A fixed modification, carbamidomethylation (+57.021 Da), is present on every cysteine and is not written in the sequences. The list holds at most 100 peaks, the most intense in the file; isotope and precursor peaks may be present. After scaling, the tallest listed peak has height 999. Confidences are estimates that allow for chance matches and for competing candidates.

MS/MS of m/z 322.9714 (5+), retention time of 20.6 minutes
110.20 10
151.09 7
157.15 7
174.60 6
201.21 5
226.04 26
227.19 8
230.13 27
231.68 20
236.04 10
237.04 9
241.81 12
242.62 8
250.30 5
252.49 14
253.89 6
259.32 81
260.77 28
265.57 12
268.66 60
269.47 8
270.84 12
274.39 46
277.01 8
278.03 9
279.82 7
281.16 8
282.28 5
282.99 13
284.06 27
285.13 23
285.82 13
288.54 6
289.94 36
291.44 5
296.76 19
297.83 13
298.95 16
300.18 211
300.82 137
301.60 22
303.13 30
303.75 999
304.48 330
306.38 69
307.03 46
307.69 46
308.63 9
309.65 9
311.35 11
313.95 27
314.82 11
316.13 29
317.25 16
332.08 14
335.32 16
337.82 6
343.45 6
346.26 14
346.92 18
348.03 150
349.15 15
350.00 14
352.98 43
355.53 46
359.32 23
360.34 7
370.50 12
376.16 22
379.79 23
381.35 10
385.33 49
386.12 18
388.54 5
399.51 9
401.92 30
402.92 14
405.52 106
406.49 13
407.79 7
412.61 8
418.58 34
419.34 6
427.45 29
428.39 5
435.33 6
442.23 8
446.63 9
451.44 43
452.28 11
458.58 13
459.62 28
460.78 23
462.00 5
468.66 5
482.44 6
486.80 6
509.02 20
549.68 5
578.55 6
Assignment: RRHS[Phospho]GQDVHVVLK
Confidence: 0.80
Observed mass: 1609.821 Da
Assignments:
  359.32 y3
  348.03 y6^2+
  405.52 y7^2+
  300.18 b4-H2O^2+
  303.75 precursor-H3PO4^5+
  360.34 y3 isotope

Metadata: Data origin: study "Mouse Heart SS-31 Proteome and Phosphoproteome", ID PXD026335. Taxonomy: Mus musculus. Hearts ground in liquid nitrogen, lysed in 8 M urea, reduced, alkylated and trypsin-digested, then desalted on tC18. Phosphopeptides enriched by Fe-IMAC; nanoLC C18 90 min gradient on an Orbitrap Velos, top-20 CID data-dependent acquisition. Experimental condition: material: heart; extract: phosphopeptide enrichment (Fe-IMAC); method: LTQ Orbitrap Velos, CID ion trap MS/MS. Protease used: trypsin. Fragmentation was done with CID. Fragment m/z values are accurate only to about 0.5.